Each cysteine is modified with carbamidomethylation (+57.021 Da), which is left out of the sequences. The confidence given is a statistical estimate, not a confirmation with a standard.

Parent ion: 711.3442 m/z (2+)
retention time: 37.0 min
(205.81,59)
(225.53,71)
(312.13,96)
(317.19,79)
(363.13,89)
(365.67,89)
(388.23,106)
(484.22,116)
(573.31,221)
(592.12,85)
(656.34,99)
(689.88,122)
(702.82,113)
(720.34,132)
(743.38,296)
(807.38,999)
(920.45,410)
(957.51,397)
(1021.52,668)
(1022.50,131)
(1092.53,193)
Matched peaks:
- y3 +AAR, 317.19
- y4 +A, 388.23
- y6 +GQ, 573.31
- y7 +M(ox), 720.34
- y8 +S, 807.38
- y9 +L, 920.45
- y10 +T, 1021.52
- y11 +A, 1092.53
- y7-CH4SO, 656.34
- y8-CH4SO, 743.38
- y10-CH4SO, 957.51
- b5-H2O, 312.13
- b7-H2O, 484.22
- parent-NH3²⁺, 702.82
Best match: AGGGSATLSM(ox)GQAAAR
Reliability: very strong
PTMs: oxidation on M10 | Formula: C55H96N20O22S | Neutral mass: 1420.674 Da

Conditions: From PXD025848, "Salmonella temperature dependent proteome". The sample was taken from Salmonella enterica subsp. enterica serovar Typhimurium str. 14028S. Sample conditions: strain: 14028s (NCTC 12023); genotype: wild type; material: whole cell lysate; treatment: growth temperature 20 °C; medium: LB medium. Digestion protease: trypsin. Run on Q Exactive.